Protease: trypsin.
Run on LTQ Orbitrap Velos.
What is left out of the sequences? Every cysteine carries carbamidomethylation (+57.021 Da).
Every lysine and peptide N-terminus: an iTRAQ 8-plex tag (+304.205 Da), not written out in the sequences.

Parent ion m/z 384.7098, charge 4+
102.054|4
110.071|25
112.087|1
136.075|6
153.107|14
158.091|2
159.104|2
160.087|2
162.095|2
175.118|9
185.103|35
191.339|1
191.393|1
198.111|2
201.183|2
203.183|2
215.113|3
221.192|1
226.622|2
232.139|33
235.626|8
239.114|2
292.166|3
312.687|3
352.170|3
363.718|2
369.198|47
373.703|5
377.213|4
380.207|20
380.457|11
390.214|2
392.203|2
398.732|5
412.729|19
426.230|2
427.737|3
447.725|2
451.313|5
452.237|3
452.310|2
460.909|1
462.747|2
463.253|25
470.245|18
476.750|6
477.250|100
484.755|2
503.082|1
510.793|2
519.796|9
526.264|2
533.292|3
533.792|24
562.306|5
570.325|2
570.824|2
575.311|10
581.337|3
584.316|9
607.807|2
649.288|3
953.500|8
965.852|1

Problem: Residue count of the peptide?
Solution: Number of residues: 10.

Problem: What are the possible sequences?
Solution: YREAELTHGR, 0.99

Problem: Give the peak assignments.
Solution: imm. E = 102.054, imm. H = 110.071, imm. R-NH3 = 112.087, imm. Y = 136.075, y1-NH3 = 158.091, y1 = 175.118, y3(2+) = 185.103, y2-NH3 = 215.113, y4-H2O(2+) = 226.622, y2 = 232.139, y4(2+) = 235.626, int(TH) = 239.114, y5(2+) = 292.166, b2(2+) = 312.687, y3-NH3 = 352.170, y3 = 369.198, b3(2+) = 377.213, parent-H2O(4+) = 380.207, parent-NH3(4+) = 380.457, y7(2+) = 392.203, b4(2+) = 412.729, y8-H2O(2+) = 447.725, y4-H2O = 452.237, y4 = 470.245, b5(2+) = 477.250, y9-NH3(2+) = 526.264, b6(2+) = 533.792, b7-H2O(2+) = 575.311, b7(2+) = 584.316, b5 = 953.500

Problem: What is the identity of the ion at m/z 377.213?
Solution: Ion b3(2+) is the peak at m/z 377.213: the first 3 residues (YRE), charge 2+.

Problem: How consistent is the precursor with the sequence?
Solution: Calculated m/z: 384.7112; error: -3.8 ppm.

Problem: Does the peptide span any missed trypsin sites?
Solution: 1, namely after R2.